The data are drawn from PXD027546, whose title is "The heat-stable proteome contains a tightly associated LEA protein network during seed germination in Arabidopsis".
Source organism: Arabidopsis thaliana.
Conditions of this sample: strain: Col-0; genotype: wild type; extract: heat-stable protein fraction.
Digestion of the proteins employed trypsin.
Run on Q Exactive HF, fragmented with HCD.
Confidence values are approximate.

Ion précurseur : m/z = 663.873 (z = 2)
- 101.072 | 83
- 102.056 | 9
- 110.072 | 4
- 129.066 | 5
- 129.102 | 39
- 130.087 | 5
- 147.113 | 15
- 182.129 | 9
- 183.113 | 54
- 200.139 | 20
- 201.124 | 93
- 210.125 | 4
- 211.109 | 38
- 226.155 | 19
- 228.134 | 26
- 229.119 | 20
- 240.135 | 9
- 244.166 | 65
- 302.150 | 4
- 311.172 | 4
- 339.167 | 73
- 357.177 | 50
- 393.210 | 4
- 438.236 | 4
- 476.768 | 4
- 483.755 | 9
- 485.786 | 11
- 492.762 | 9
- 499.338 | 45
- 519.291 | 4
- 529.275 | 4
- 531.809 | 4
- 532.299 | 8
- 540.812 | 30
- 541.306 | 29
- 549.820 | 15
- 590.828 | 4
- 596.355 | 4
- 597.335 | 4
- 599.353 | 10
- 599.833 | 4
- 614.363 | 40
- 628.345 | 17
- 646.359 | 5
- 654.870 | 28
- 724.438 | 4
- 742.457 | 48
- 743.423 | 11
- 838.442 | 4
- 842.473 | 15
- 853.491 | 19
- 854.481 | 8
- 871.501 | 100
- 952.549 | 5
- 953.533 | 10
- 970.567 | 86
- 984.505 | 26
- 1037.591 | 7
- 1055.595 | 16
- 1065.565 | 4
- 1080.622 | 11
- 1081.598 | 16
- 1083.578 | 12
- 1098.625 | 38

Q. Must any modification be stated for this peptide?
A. None.

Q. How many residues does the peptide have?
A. Length: 11 residues.

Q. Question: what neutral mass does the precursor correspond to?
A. 1325.731 Da, from (m/z − 1.00728) × 2.

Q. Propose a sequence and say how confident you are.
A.
1. EVQVEKDRVPK	99%

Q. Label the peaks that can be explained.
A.
* 101.072 = Imm-Q
* 102.056 = a1
* 129.102 = y1-H2O
* 130.087 = y1-NH3
* 147.113 = y1
* 200.139 = internal VQ-CO
* 201.124 = a2
* 211.109 = b2-H2O
* 226.155 = y2-H2O
* 228.134 = internal VQ
* 229.119 = b2
* 244.166 = y2
* 339.167 = b3-H2O
* 357.177 = b3
* 438.236 = b4-H2O
* 483.755 = b8-H2O++
* 485.786 = y8++
* 492.762 = b8++
* 499.338 = y4
* 529.275 = internal EKDR
* 540.812 = y9-H2O++
* 541.306 = y9-NH3++
* 549.820 = y9++
* 590.828 = b10++
* 596.355 = y5-H2O
* 597.335 = y5-NH3
* 599.353 = y10++
* 614.363 = y5
* 654.870 = precursor-H2O++
* 724.438 = y6-H2O
* 742.457 = y6
* 853.491 = y7-H2O
* 854.481 = y7-NH3
* 871.501 = y7
* 952.549 = y8-H2O
* 953.533 = y8-NH3
* 970.567 = y8
* 984.505 = b8
* 1065.565 = b9-H2O
* 1080.622 = y9-H2O
* 1081.598 = y9-NH3
* 1083.578 = b9
* 1098.625 = y9

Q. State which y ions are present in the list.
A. y1, y2, y4, y5, y6, y7, y8, y9 and y10.

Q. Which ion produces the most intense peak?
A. At m/z 871.501 the ion is y7, which denotes the last 7 residues (EKDRVPK), charge 1+.